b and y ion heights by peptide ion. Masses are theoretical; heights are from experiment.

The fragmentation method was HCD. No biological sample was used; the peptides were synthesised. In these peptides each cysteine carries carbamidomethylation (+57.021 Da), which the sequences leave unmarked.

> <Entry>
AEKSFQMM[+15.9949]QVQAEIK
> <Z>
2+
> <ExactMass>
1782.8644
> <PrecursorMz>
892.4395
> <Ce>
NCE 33
mass/charge & Int. % & Ion \\
147.113 & 80 & y1+ \\
201.087 & 36 & b2+ \\
260.197 & 100 & y2+ \\
329.182 & 29 & b3+ \\
389.239 & 26 & y3+ \\
416.214 & 78 & b4+ \\
460.277 & 79 & y4+ \\
485.212 & 6 & b8++ \\
549.241 & 50 & b9++ \\
563.282 & 35 & b5+ \\
588.335 & 67 & y5+ \\
598.776 & 12 & b10++ \\
611.302 & 4 & y10++ \\
662.805 & 11 & b11++ \\
687.404 & 43 & y6+ \\
691.341 & 29 & b6+ \\
698.323 & 12 & b12++ \\
792.400 & 54 & y13++ \\
815.462 & 29 & y7+ \\
822.381 & 28 & b7+ \\
856.921 & 5 & y14++ \\
962.498 & 25 & y8+ \\
969.417 & 12 & b8+ \\
1093.538 & 52 & y9+ \\
1097.475 & 16 & b9+ \\
1196.544 & 25 & b10+ \\
1221.597 & 30 & y10+ \\
1324.602 & 15 & b11+ \\
1368.665 & 33 & y11+ \\
1395.640 & 7 & b12+ \\
1455.697 & 44 & y12+ \\
1524.682 & 16 & b13+ \\
1583.792 & 5 & y13+ \\

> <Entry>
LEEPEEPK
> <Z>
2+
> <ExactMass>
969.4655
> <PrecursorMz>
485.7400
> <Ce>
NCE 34
mass/charge & Int. % & Ion \\
147.113 & 23 & y1+ \\
243.134 & 70 & b2+ \\
244.166 & 100 & y2+ \\
300.155 & 12 & y5++ \\
372.177 & 5 & b3+ \\
373.208 & 7 & y3+ \\
502.251 & 9 & y4+ \\
599.304 & 86 & y5+ \\
728.346 & 37 & y6+ \\
857.389 & 28 & y7+ \\

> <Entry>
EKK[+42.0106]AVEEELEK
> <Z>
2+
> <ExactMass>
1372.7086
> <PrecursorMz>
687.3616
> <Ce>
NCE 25
mass/charge & Int. % & Ion \\
147.113 & 23 & y1+ \\
258.145 & 21 & b2+ \\
276.155 & 17 & y2+ \\
389.239 & 12 & y3+ \\
428.250 & 47 & b3+ \\
499.287 & 11 & b4+ \\
518.282 & 15 & y4+ \\
549.787 & 2 & b9++ \\
558.793 & 19 & y9++ \\
598.356 & 9 & b5+ \\
622.840 & 41 & y10++ \\
647.325 & 16 & y5+ \\
727.398 & 4 & b6+ \\
776.367 & 44 & y6+ \\
856.441 & 3 & b7+ \\
875.436 & 44 & y7+ \\
946.473 & 100 & y8+ \\
985.484 & 7 & b8+ \\
1098.568 & 8 & b9+ \\
1116.578 & 95 & y9+ \\
1227.610 & 14 & b10+ \\

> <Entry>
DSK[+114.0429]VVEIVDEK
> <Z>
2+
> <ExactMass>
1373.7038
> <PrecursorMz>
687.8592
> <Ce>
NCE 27
mass/charge & Int. % & Ion \\
147.113 & 6 & y1+ \\
203.066 & 1 & b2+ \\
276.155 & 19 & y2+ \\
391.182 & 25 & y3+ \\
445.204 & 34 & b3+ \\
490.251 & 22 & y4+ \\
544.273 & 27 & b4+ \\
586.830 & 38 & y9++ \\
603.335 & 18 & y5+ \\
630.346 & 17 & y10++ \\
643.341 & 12 & b5+ \\
732.377 & 43 & y6+ \\
772.384 & 6 & b6+ \\
831.446 & 100 & y7+ \\
885.468 & 9 & b7+ \\
930.514 & 85 & y8+ \\
984.536 & 6 & b8+ \\
1099.563 & 5 & b9+ \\
1172.652 & 4 & y9+ \\
1228.606 & 2 & b10+ \\

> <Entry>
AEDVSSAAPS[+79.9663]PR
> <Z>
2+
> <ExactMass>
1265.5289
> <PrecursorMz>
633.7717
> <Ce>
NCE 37
mass/charge & Int. % & Ion \\
175.119 & 26 & y1+ \\
201.087 & 56 & b2+ \\
272.172 & 72 & y2+ \\
316.114 & 100 & b3+ \\
536.223 & 15 & y4+ \\
607.260 & 13 & y5+ \\
678.297 & 8 & y6+ \\
765.329 & 13 & y7+ \\
852.361 & 28 & y8+ \\
951.430 & 7 & y9+ \\
1066.456 & 4 & y10+ \\

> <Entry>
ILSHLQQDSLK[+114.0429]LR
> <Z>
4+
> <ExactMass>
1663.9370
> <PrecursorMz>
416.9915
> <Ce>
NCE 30
mass/charge & Int. % & Ion \\
175.119 & 27 & y1+ \\
227.175 & 10 & b2+ \\
265.674 & 4 & y3++ \\
288.203 & 72 & y2+ \\
322.216 & 6 & y4++ \\
365.732 & 4 & y5++ \\
410.737 & 3 & b7++ \\
451.266 & 13 & b4+ \\
468.251 & 8 & b8++ \\
487.275 & 4 & y7++ \\
511.767 & 4 & b9++ \\
517.958 & 3 & y12+++ \\
530.341 & 100 & y3+ \\
564.350 & 4 & b5+ \\
568.309 & 3 & b10++ \\
607.846 & 1 & y9++ \\
643.425 & 37 & y4+ \\
676.376 & 5 & y10++ \\
692.409 & 6 & b6+ \\
719.892 & 6 & y11++ \\
730.457 & 29 & y5+ \\
820.468 & 2 & b7+ \\
845.484 & 17 & y6+ \\
935.495 & 3 & b8+ \\
973.543 & 3 & y7+ \\
1022.527 & 6 & b9+ \\
1101.601 & 2 & y8+ \\

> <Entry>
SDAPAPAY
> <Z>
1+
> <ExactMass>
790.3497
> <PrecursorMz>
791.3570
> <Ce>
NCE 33
mass/charge & Int. % & Ion \\
182.081 & 3 & y1+ \\
203.066 & 4 & b2+ \\
253.118 & 9 & y2+ \\
274.103 & 11 & b3+ \\
350.171 & 100 & y3+ \\
371.156 & 21 & b4+ \\
421.208 & 6 & y4+ \\
442.193 & 8 & b5+ \\
518.261 & 12 & y5+ \\
539.246 & 2 & b6+ \\
589.298 & 3 & y6+ \\
610.283 & 2 & b7+ \\

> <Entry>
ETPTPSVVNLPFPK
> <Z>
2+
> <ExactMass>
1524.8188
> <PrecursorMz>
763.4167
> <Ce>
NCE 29
mass/charge & Int. % & Ion \\
147.113 & 4 & y1+ \\
231.098 & 5 & b2+ \\
244.166 & 16 & y2+ \\
429.198 & 4 & b4+ \\
488.287 & 21 & y4+ \\
549.321 & 100 & y10++ \\
599.845 & 6 & y11++ \\
601.371 & 5 & y5+ \\
648.372 & 16 & y12++ \\
698.895 & 3 & y13++ \\
715.414 & 11 & y6+ \\
814.482 & 22 & y7+ \\
913.551 & 12 & y8+ \\
1000.583 & 14 & y9+ \\
1097.635 & 90 & y10+ \\
1198.683 & 5 & y11+ \\
1295.736 & 14 & y12+ \\

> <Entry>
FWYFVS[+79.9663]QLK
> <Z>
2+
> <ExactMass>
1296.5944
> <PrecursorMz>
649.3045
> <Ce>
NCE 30
mass/charge & Int. % & Ion \\
147.113 & 18 & y1+ \\
260.197 & 8 & y2+ \\
334.155 & 100 & b2+ \\
388.255 & 7 & y3+ \\
497.218 & 16 & b3+ \\
555.254 & 11 & y4+ \\
801.391 & 27 & y6+ \\
964.454 & 70 & y7+ \\

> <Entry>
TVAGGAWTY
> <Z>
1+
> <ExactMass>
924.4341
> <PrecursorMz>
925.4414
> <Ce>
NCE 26
mass/charge & Int. % & Ion \\
201.123 & 10 & b2+ \\
272.160 & 6 & b3+ \\
283.129 & 23 & y2+ \\
329.182 & 4 & b4+ \\
386.203 & 19 & b5+ \\
457.241 & 100 & b6+ \\
469.208 & 65 & y3+ \\
643.320 & 96 & b7+ \\
654.288 & 27 & y6+ \\
725.325 & 73 & y7+ \\
744.367 & 77 & b8+ \\

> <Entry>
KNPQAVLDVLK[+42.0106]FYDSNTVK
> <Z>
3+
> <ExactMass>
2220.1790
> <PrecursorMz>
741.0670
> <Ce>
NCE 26
mass/charge & Int. % & Ion \\
147.113 & 9 & y1+ \\
246.181 & 3 & y2+ \\
347.229 & 2 & y3+ \\
433.740 & 9 & b8++ \\
461.272 & 4 & y4+ \\
468.257 & 3 & b4+ \\
483.274 & 8 & b9++ \\
487.235 & 9 & y8++ \\
539.294 & 3 & b5+ \\
539.816 & 3 & b10++ \\
548.304 & 14 & y5+ \\
572.288 & 22 & y9++ \\
624.869 & 15 & b11++ \\
628.830 & 10 & y10++ \\
638.362 & 16 & b6+ \\
663.331 & 29 & y6+ \\
698.403 & 3 & b12++ \\
751.446 & 7 & b7+ \\
826.394 & 70 & y7+ \\
866.473 & 32 & b8+ \\
937.986 & 2 & b16++ \\
965.541 & 34 & b9+ \\
973.463 & 100 & y8+ \\
1078.625 & 27 & b10+ \\
1143.568 & 43 & y9+ \\
1248.731 & 16 & b11+ \\
1256.652 & 12 & y10+ \\

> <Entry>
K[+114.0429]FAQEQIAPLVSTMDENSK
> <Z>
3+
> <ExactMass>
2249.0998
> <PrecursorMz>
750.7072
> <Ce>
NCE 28
mass/charge & Int. % & Ion \\
147.113 & 7 & y1+ \\
234.145 & 5 & y2+ \\
348.188 & 8 & y3+ \\
359.680 & 5 & b5++ \\
390.214 & 7 & b2+ \\
423.709 & 20 & b6++ \\
461.251 & 6 & b3+ \\
477.230 & 7 & y4+ \\
480.251 & 18 & b7++ \\
515.769 & 12 & b8++ \\
564.296 & 12 & b9++ \\
589.309 & 11 & b4+ \\
592.257 & 11 & y5+ \\
610.795 & 58 & y11++ \\
646.314 & 9 & y12++ \\
670.372 & 6 & b11++ \\
718.352 & 18 & b5+ \\
723.298 & 15 & y6+ \\
824.345 & 24 & y7+ \\
846.410 & 67 & b6+ \\
911.378 & 78 & y8+ \\
959.495 & 46 & b7+ \\
1004.488 & 7 & y18++ \\
1010.446 & 45 & y9+ \\
1030.532 & 58 & b8+ \\
1123.530 & 13 & y10+ \\
1220.583 & 100 & y11+ \\
1240.668 & 5 & b10+ \\
1291.620 & 13 & y12+ \\